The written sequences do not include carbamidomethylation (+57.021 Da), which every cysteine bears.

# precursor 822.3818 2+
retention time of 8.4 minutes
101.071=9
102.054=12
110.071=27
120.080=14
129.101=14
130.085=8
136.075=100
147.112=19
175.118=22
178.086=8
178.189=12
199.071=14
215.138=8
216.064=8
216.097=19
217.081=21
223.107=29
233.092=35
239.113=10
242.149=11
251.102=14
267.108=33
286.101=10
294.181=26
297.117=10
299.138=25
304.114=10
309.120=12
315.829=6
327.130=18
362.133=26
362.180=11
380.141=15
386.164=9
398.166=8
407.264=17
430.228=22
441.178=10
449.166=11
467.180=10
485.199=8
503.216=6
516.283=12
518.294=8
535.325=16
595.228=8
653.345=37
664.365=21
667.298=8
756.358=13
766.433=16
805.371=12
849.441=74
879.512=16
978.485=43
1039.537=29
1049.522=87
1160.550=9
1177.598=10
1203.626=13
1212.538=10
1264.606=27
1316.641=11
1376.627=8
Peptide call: YSESQAEGQEQLFK
Confidence: confident
PTMs: none; Formula: C71H106N18O27; Explained intensity: 63%; Bond coverage: 11 of 13; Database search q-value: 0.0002; Observed mass: 1642.749 Da; Residues the ladder does not order: Y1-S2, G8-Q9
Interpreted peaks: immonium Q = 101.071; immonium E = 102.054; immonium F = 120.080; y1-H2O = 129.101; y1-NH3 = 130.085; immonium Y = 136.075; y1 = 147.112; internal-SE-H2O = 199.071; internal-SQ = 216.097; internal-SE = 217.081; a2 = 223.107; b2-H2O = 233.092; internal-QL = 242.149; b2 = 251.102; internal-SES-H2O = 286.101; y2 = 294.181; internal-SES = 304.114; b3-H2O = 362.133; b3 = 380.141; internal-QEQ = 386.164; y3 = 407.264; b4-H2O = 449.166; b4 = 467.180; y4-NH3 = 518.294; y4 = 535.325; b5 = 595.228; y5 = 664.365; y7 = 849.441; y8 = 978.485; y9 = 1049.522; y10-NH3 = 1160.550; y10 = 1177.598; y11 = 1264.606; y12-NH3 = 1376.627

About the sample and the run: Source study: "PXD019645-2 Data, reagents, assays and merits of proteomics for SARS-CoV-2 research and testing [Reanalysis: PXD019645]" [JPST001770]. Proteolytic enzyme: trypsin. Instrument = Orbitrap Fusion Lumos.